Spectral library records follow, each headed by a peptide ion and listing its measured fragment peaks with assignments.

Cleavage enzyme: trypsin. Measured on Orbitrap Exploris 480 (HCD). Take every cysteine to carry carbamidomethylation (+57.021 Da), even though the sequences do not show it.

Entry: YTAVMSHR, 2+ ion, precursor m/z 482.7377
m/z 101.071, Int. 2
m/z 102.055, Int. 1
m/z 104.053, Int. 2 "immonium M"
m/z 110.071, Int. 5 "immonium H"
m/z 119.049, Int. 2
m/z 129.065, Int. 2
m/z 129.102, Int. 8
m/z 130.086, Int. 3
m/z 133.043, Int. 3
m/z 136.075, Int. 74 "immonium Y"
m/z 143.118, Int. 9 "int(AV-CO)"
m/z 145.097, Int. 4 "int(TA-CO)"
m/z 147.112, Int. 5
m/z 169.134, Int. 2
m/z 171.076, Int. 4
m/z 171.113, Int. 4 "int(AV)"
m/z 173.092, Int. 7 "int(TA)"
m/z 175.086, Int. 2
m/z 175.119, Int. 14 "y1"
m/z 189.086, Int. 5
m/z 192.101, Int. 29
m/z 197.128, Int. 2
m/z 202.085, Int. 3
m/z 217.081, Int. 18
m/z 218.149, Int. 6
m/z 219.112, Int. 2
m/z 230.080, Int. 2
m/z 237.123, Int. 51 "a2"
m/z 247.107, Int. 28 "b2-H2O"
m/z 265.118, Int. 21 "b2"
m/z 265.628, Int. 1 "y4(2+)"
m/z 272.159, Int. 3 "int(TAV)"
m/z 312.178, Int. 3 "y2"
m/z 315.163, Int. 4 "y5(2+)"
m/z 318.144, Int. 26 "b3-H2O"
m/z 336.155, Int. 8 "b3"
m/z 350.681, Int. 7 "y6(2+)"
m/z 382.183, Int. 2 "y3-NH3"
m/z 399.208, Int. 18 "y3"
m/z 401.204, Int. 9 "y7(2+)"
m/z 407.228, Int. 5 "a4"
m/z 435.221, Int. 2 "b4"
m/z 444.226, Int. 2
m/z 473.732, Int. 3 "precursor-H2O(2+)"
m/z 513.221, Int. 1 "y4-NH3"
m/z 518.275, Int. 8
m/z 530.249, Int. 57 "y4"
m/z 566.802, Int. 22
m/z 612.293, Int. 2 "y5-NH3"
m/z 629.317, Int. 40 "y5"
m/z 646.330, Int. 3
m/z 683.328, Int. 4 "y6-NH3"
m/z 700.354, Int. 100 "y6"
m/z 702.349, Int. 1
m/z 757.370, Int. 2
m/z 783.392, Int. 2 "y7-H2O"
m/z 784.386, Int. 2
m/z 801.401, Int. 36 "y7"
m/z 811.382, Int. 5
m/z 818.404, Int. 2
m/z 889.434, Int. 1
m/z 915.452, Int. 3
m/z 938.494, Int. 3
m/z 986.487, Int. 2
Match probability: 0.99

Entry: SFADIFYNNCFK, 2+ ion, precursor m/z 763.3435
m/z 101.071, Int. 26
m/z 102.054, Int. 7
m/z 110.071, Int. 7
m/z 115.087, Int. 13
m/z 120.081, Int. 39 "immonium F"
m/z 129.102, Int. 14 "y1-H2O"
m/z 130.086, Int. 6 "y1-NH3"
m/z 136.076, Int. 23 "immonium Y"
m/z 143.117, Int. 8
m/z 147.113, Int. 23 "y1"
m/z 159.076, Int. 7 "int(AD-CO)"
m/z 159.091, Int. 6
m/z 171.112, Int. 8
m/z 173.091, Int. 12
m/z 175.118, Int. 10
m/z 183.149, Int. 10
m/z 187.070, Int. 6 "int(AD)"
m/z 187.144, Int. 8
m/z 199.180, Int. 6
m/z 200.138, Int. 7
m/z 201.122, Int. 13 "int(DI-CO)"
m/z 207.112, Int. 100 "a2"
m/z 211.144, Int. 6
m/z 212.102, Int. 10
m/z 213.087, Int. 8
m/z 215.138, Int. 10
m/z 216.098, Int. 6
m/z 229.118, Int. 11 "int(DI)"
m/z 235.107, Int. 69 "b2"
m/z 267.149, Int. 7
m/z 272.170, Int. 18
m/z 300.154, Int. 6 "int(ADI)"
m/z 306.146, Int. 19 "b3"
m/z 334.137, Int. 9 "int(FAD)"
m/z 341.143, Int. 8
m/z 359.153, Int. 6
m/z 403.162, Int. 10 "b4-H2O"
m/z 421.172, Int. 38 "b4"
m/z 454.210, Int. 13 "y3"
m/z 506.257, Int. 11 "a5"
m/z 534.251, Int. 6 "b5"
m/z 557.310, Int. 6
m/z 568.248, Int. 12 "y4"
m/z 573.336, Int. 11
m/z 639.877, Int. 20
m/z 647.326, Int. 8
m/z 682.294, Int. 26 "y5"
m/z 686.429, Int. 6
m/z 732.366, Int. 9
m/z 741.365, Int. 8
m/z 787.467, Int. 7
m/z 795.440, Int. 6
m/z 797.435, Int. 6
m/z 842.438, Int. 9
m/z 845.360, Int. 49 "y6"
m/z 853.968, Int. 6
m/z 854.473, Int. 9
m/z 992.427, Int. 92 "y7"
m/z 1105.507, Int. 20 "y8"
m/z 1166.719, Int. 14
m/z 1187.569, Int. 6
m/z 1220.525, Int. 24 "y9"
m/z 1291.571, Int. 27 "y10"
m/z 1303.710, Int. 9
Match probability: 0.99